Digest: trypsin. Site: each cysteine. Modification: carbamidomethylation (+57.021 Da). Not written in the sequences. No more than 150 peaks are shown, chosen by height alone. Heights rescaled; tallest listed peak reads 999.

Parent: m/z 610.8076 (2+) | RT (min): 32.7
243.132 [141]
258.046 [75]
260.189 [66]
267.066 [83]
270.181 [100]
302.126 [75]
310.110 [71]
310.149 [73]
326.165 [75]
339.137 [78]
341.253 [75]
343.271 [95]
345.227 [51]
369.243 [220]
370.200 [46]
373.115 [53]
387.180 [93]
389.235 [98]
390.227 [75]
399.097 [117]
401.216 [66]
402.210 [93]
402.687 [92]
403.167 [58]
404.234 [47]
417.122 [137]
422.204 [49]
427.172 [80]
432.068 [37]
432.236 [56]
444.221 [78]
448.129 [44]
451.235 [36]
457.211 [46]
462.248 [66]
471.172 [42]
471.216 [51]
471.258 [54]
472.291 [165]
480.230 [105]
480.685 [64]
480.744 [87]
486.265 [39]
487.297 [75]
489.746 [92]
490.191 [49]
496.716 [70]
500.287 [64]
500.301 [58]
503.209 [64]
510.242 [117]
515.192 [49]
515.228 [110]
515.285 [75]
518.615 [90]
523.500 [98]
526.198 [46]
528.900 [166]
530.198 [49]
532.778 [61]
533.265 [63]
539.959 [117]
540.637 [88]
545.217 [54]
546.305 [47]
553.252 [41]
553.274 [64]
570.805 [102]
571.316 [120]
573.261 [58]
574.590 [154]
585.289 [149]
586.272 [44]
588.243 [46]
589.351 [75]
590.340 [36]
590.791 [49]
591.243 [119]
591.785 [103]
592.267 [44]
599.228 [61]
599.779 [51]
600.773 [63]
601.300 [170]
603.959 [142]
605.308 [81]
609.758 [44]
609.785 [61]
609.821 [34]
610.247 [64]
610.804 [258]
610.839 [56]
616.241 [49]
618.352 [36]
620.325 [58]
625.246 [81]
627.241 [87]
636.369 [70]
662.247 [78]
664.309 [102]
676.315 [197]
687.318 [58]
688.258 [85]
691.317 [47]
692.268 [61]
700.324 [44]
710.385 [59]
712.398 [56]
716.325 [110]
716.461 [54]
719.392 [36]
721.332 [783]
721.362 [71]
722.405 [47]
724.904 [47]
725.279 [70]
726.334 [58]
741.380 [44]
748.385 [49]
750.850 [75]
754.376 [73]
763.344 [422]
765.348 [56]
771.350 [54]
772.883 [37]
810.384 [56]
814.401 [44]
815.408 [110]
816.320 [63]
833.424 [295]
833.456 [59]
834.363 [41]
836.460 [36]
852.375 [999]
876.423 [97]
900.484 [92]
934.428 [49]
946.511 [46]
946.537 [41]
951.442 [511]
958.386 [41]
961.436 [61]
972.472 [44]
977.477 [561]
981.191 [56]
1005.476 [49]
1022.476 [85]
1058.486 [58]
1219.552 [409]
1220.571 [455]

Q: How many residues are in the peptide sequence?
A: 12 residues.

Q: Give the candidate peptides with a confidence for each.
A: VGIVMGSDSDLK (99%)

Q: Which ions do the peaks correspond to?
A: 270.181 is b3, 341.253 is a4, 369.243 is b4, 462.248 is y4, 472.291 is a5, 500.287 is b5, 532.778 is y10(2+), 664.309 is y6, 721.332 is y7, 834.363 is y8-18, 852.375 is y8, 934.428 is y9-17, 951.442 is y9, 961.436 is b10